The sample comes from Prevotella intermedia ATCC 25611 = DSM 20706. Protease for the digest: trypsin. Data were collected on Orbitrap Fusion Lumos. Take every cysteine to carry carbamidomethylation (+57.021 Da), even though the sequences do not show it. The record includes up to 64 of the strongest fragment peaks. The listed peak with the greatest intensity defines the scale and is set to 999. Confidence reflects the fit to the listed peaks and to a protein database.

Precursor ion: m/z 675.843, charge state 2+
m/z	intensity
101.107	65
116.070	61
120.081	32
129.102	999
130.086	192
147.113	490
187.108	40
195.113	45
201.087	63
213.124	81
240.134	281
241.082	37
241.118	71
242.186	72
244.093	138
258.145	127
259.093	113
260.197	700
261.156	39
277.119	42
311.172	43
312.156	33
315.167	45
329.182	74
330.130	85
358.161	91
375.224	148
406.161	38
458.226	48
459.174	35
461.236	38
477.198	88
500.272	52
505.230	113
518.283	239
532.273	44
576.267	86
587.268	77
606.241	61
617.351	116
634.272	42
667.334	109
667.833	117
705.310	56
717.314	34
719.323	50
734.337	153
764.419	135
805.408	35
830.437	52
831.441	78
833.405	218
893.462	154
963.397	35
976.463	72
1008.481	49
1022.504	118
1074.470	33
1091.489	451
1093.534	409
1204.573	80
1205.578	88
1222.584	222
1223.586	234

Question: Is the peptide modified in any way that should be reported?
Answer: Yes. Modification entry: methylation on E8.

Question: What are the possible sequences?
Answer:
* KEAEEFVE[Methyl]DIK (prob. 90%)

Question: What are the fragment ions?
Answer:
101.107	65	a1
116.070	61	unassigned
120.081	32	F immonium
129.102	999	y1-H2O
130.086	192	y1-NH3
147.113	490	y1
187.108	40	unassigned
195.113	45	unassigned
201.087	63	internal EA
213.124	81	unassigned
240.134	281	b2-H2O
241.082	37	internal EE-H2O
241.118	71	b2-NH3
242.186	72	y2-H2O
244.093	138	unassigned
258.145	127	b2
259.093	113	internal EE
260.197	700	y2
261.156	39	unassigned
277.119	42	internal EF
311.172	43	b3-H2O
312.156	33	b3-NH3
315.167	45	unassigned
329.182	74	b3
330.130	85	internal EAE
358.161	91	internal VE[Methyl]D
375.224	148	y3
406.161	38	internal EEF
458.226	48	b4
459.174	35	internal EAEE
461.236	38	unassigned
477.198	88	internal AEEF
500.272	52	y4-H2O
505.230	113	internal EEFV
518.283	239	y4
532.273	44	unassigned
576.267	86	unassigned
587.268	77	b5
606.241	61	unassigned
617.351	116	y5
634.272	42	unassigned
667.334	109	precursor-NH3^2
667.833	117	precursor-NH3^2 isotope
705.310	56	unassigned
717.314	34	b6-NH3
719.323	50	unassigned
734.337	153	b6
764.419	135	y6
805.408	35	a7
830.437	52	unassigned
831.441	78	unassigned
833.405	218	b7
893.462	154	y7
963.397	35	unassigned
976.463	72	b8
1008.481	49	unassigned
1022.504	118	y8
1074.470	33	b9-NH3
1091.489	451	b9
1093.534	409	y9
1204.573	80	b10
1205.578	88	b10 isotope
1222.584	222	y10
1223.586	234	y10 isotope

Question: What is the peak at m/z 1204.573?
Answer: The signal at m/z 1204.573 corresponds to b10, namely the first 10 residues (KEAEEFVEDI), charge 1+.

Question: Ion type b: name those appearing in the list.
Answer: b2, b3, b4, b5, b6, b7, b8, b9 and b10.

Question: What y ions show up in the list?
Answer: y1, y2, y3, y4, y5, y6, y7, y8, y9 and y10.